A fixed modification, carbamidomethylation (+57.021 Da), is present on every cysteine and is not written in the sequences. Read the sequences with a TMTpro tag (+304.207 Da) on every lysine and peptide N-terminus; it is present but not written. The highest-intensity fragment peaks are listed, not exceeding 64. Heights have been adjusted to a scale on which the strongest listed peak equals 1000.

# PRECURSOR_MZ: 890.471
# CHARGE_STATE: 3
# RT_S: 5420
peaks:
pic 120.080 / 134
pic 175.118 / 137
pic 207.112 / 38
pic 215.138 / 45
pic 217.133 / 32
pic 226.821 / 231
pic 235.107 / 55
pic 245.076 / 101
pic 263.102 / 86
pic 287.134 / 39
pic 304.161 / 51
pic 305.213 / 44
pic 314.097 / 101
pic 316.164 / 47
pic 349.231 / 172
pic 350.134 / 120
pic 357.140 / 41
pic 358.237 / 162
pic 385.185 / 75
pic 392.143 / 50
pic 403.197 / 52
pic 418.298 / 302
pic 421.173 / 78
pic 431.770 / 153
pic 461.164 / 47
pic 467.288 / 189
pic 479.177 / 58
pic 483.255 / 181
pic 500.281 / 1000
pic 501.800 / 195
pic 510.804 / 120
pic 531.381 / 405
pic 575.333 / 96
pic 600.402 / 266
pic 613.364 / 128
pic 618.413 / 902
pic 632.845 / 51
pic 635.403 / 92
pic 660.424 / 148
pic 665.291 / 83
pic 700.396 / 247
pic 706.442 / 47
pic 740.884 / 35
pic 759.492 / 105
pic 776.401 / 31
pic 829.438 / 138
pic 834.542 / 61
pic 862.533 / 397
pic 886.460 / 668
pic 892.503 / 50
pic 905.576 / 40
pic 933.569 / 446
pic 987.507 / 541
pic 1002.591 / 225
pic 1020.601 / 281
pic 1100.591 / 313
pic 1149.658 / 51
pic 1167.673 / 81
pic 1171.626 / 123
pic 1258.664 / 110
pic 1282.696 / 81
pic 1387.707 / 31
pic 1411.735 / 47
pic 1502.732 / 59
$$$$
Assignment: LLSPFASFDESALTGESIPVER [high]
Modifications: only the fixed ones
Molecular formula: C114[13C]7H190N26[15N]2O39
Monoisotopic mass: 2668.3921 Da
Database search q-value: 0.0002
Order taken from the database: P4-F5, P19-V20
Peak annotations: 120.080 imm. F, 175.118 y1, 207.112 internal SF-CO, 215.138 internal LT, 235.107 internal SF, 245.076 internal DE, 263.102 internal FD, 287.134 y2-NH3, 304.161 y2, 305.213 cleaved tag, 316.164 internal PFA, 350.134 internal SFD, 392.143 internal FDE, 403.197 internal SPFA, 418.298 b1, 421.173 internal ASFD, 479.177 internal SFDE, 483.255 y4-NH3, 500.281 y4, 531.381 b2, 600.402 b3-H2O, 613.364 y5, 618.413 b3, 665.291 internal PFASFD, 700.396 y6, 829.438 y7, 834.542 a5, 862.533 b5, 886.460 y8, 905.576 a6, 933.569 b6, 987.507 y9, 1002.591 b7-H2O, 1020.601 b7, 1100.591 y10, 1149.658 b8-H2O, 1167.673 b8, 1171.626 y11, 1258.664 y12, 1282.696 b9, 1387.707 y13, 1411.735 b10, 1502.732 y14

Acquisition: Peptides were produced with trypsin as the protease. Recorded on Orbitrap Fusion Lumos.